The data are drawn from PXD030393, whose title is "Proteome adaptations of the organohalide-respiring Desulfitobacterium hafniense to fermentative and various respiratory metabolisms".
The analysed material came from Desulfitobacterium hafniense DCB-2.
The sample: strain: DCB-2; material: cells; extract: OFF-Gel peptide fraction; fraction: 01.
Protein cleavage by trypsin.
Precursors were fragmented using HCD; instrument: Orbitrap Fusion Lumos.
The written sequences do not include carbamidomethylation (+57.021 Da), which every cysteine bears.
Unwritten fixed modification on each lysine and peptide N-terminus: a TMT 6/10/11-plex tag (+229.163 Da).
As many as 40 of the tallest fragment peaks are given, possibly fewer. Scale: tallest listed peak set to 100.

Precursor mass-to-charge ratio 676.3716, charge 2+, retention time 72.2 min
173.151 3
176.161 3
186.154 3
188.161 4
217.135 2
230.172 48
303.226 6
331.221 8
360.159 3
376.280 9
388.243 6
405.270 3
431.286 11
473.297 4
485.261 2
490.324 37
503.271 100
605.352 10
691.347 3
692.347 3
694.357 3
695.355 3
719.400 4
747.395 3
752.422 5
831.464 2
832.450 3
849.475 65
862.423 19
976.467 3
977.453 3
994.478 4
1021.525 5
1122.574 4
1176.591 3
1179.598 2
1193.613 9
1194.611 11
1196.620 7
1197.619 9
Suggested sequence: TGDPFDNK
Confidence: 99%
Calculated mass: 1350.7185 Da | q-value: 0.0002 | Protein's organism: Desulfitobacterium hafniense | Precursor neutral mass: 1350.729 Da | Order taken from the database: none
What each peak is:
503.271: b3
849.475: y5
230.172: whole tag
490.324: y2
862.423: b6
605.352: y3
376.280: y1
331.221: b1
388.243: b2
303.226: a1
752.422: y4
1021.525: y7
473.297: y2-NH3
719.400: a5
747.395: b5
360.159: int. DPF
832.450: y5-NH3
976.467: b7
831.464: y5-H2O
485.261: b3-H2O